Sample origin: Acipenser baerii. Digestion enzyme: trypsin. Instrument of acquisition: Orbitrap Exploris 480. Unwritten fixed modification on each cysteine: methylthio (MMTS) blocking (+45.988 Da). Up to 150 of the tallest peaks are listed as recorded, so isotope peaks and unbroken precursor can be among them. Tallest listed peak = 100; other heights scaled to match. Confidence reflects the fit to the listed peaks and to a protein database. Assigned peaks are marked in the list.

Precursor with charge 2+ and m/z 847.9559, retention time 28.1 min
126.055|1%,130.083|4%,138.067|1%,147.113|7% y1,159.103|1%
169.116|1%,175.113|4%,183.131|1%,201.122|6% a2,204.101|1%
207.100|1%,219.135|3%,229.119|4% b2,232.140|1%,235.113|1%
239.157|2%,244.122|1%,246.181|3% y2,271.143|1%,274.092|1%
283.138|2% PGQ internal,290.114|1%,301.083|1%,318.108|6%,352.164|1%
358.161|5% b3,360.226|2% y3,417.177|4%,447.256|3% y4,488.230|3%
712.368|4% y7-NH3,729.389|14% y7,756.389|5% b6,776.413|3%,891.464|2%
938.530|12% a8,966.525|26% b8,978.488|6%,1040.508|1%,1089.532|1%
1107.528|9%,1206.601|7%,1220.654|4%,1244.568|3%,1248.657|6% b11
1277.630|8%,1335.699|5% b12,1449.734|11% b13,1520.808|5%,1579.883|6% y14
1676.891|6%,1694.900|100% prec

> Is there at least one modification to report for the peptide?
No modification to report.

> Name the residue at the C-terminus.
K = lysine.

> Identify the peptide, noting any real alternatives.
  DLEIERPIPGQSNVK | 99%

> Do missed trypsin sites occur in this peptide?
Count: 0.

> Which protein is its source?
Protein NDRG2 (EOD39_9108, A0A662YXI8, Acipenser ruthenus), residues 200 to 214 (shared; other genes: 2).

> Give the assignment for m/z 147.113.
m/z: 147.113 | Ion: y1 | Description: the last residue (K), charge 1+